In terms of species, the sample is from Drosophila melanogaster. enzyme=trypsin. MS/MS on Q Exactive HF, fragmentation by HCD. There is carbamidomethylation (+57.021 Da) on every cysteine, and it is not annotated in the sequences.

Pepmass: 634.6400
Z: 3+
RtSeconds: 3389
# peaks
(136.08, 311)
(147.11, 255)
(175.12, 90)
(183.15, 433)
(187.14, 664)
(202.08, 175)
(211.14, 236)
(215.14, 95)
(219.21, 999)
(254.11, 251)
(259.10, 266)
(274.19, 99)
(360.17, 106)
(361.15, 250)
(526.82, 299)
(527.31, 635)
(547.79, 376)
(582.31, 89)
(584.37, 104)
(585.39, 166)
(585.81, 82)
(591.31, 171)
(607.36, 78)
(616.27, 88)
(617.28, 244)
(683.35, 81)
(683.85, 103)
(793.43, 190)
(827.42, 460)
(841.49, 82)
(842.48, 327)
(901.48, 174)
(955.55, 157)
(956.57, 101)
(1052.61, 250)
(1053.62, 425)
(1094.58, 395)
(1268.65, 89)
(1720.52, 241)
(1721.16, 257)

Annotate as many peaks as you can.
{"175.12": "y1", "202.08": "b2", "259.10": "b3", "274.19": "y2", "547.79": "y10(2+)", "582.31": "y11-18(2+)", "591.31": "y11(2+)", "683.35": "y13(2+)", "683.85": "y13(2+)+i", "827.42": "y7", "1094.58": "y10", "1268.65": "y12"}

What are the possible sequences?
{"SNGFMPSSPGIGMHVEVR": 0.99}

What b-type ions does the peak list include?
b2 and b3.

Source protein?
Transmembrane emp24 domain-containing protein eca (eca, Q9I7K5), residues 56 to 73 (shared; other genes: 1).

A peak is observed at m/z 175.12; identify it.
You are looking at y1 at m/z 175.12, which corresponds to the last residue (R), charge 1+.

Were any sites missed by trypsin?
There are none.